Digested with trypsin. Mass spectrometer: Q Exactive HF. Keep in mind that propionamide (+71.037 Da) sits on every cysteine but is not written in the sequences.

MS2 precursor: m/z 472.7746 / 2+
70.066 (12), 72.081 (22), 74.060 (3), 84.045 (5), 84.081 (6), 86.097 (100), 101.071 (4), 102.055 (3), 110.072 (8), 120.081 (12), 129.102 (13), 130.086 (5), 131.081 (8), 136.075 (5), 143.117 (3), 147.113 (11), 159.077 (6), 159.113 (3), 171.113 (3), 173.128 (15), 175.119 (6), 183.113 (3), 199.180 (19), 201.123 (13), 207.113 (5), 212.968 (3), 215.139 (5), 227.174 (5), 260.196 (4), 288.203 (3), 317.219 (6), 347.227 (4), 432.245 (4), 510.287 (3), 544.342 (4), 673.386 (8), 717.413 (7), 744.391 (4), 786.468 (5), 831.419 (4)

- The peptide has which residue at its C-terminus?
  That is lysine (K).

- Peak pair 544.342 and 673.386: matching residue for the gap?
  Difference 129.044, in line with glutamate (E) (residue mass 129.043).

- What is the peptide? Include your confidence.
  1. ASLENLGLK (prob. 99%)

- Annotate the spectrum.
  86.097	imm. L/I
129.102	y1-H2O
147.113	y1
673.386	y6
131.081	a2
84.081	imm. K-NH3
159.077	b2
317.219	y3
130.086	y1-NH3
84.045	imm. E-H2O
786.468	y7
260.196	y2
544.342	y5
102.055	imm. E
171.113	internal LG
143.117	internal LG-CO
Further peaks fit a co-eluting peptide: LSSFYSLK, 2+, precursor 472.76. Ions: b2 201.123, y3 347.227, y4 510.287, y6 744.391, y7 831.419